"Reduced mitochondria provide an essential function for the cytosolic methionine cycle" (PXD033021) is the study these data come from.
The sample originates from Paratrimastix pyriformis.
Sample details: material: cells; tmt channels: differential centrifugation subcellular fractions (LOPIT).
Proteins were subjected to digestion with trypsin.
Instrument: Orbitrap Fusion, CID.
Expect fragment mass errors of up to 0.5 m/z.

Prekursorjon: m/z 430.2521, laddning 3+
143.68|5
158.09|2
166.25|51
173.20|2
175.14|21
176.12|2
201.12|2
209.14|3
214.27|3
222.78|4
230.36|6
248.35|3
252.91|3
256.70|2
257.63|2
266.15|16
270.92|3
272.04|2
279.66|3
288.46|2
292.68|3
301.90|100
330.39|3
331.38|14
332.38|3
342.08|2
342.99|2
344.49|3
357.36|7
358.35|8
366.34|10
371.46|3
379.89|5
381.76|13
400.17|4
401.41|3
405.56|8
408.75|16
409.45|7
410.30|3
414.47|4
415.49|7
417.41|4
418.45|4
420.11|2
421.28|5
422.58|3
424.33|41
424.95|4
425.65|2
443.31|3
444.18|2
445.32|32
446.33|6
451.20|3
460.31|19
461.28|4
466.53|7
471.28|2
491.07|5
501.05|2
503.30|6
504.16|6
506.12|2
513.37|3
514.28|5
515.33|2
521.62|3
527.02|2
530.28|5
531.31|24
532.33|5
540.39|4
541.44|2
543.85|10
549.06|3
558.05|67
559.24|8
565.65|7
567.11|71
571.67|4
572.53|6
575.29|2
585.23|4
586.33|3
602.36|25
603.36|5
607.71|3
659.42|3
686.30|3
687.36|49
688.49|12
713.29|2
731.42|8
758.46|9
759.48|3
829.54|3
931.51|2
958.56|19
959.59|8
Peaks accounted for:
175.14  y1
331.38  y2
166.25  y2 2+
266.15  y4 2+
687.36  y5
829.54  y7
460.31  b2
602.36  b4
301.90  b4 2+
958.56  b7
558.05  b8 2+
503.30  a3
531.31  y4 or b3
758.46  y6 or b5
424.33  prec-H2O 3+
461.28  b2 M+1
603.36  b4 M+1
688.49  y5 M+1
959.59  b7 M+1
Call: (tmt)-VMAAREARR, 0.95
Modified residues: a TMT 6/10/11-plex tag on the N-terminus
Share of listed intensity explained: 54%
Bonds covered: 5 of 8
Source protein: CAMK protein kinase (PAPYR_6893, A0ABQ8UIU9)
Residues: 1591-1599
Taxon: Paratrimastix pyriformis
Residues whose order the peaks leave open: V1-M2, E6-A7